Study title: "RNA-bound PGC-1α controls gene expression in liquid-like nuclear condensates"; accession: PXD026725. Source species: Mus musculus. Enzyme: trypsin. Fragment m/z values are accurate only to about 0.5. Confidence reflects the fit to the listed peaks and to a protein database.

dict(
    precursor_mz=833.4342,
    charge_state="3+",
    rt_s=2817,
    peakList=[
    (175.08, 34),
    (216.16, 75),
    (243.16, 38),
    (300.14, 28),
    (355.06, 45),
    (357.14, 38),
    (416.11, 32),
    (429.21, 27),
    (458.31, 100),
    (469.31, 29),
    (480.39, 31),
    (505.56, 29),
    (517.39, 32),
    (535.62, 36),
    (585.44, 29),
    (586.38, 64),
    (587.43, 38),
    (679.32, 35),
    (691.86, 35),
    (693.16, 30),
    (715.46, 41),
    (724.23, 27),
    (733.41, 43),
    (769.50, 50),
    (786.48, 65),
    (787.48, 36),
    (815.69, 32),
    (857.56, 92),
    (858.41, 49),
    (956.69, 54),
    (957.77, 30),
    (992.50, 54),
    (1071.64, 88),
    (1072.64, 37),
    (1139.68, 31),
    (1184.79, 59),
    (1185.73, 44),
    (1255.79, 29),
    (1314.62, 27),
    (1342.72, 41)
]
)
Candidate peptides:
  SKTVTSFYNQSAIDVAAEKPSVR [99%]
Formula: C109H176N30O37 | Monoisotopic mass: 2497.2813 Da | Share of listed intensity explained: 63% | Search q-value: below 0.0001 | Organism: Mus musculus | Precursor neutral mass: 2497.281 Da | Residues whose order the peaks leave open: S1-K2, T3-T5, S6-Q10, P20-V22
Peak annotations: 458.31 (y4); 857.56 (y8); 1071.64 (y10); 216.16 (b2); 786.48 (y7); 586.38 (y5); 1184.79 (y11); 956.69 (y9); 858.41 (y8 isotope); 1185.73 (y11 isotope); 733.41 (b7-H2O); 715.46 (y6); 1342.72 (y13); 1072.64 (y10 isotope); 787.48 (y7 isotope); 175.08 (y1); 517.39 (b5); 957.77 (y9 isotope); 1255.79 (y12); 300.14 (b3-NH3); 1314.62 (b12); 429.21 (y8++)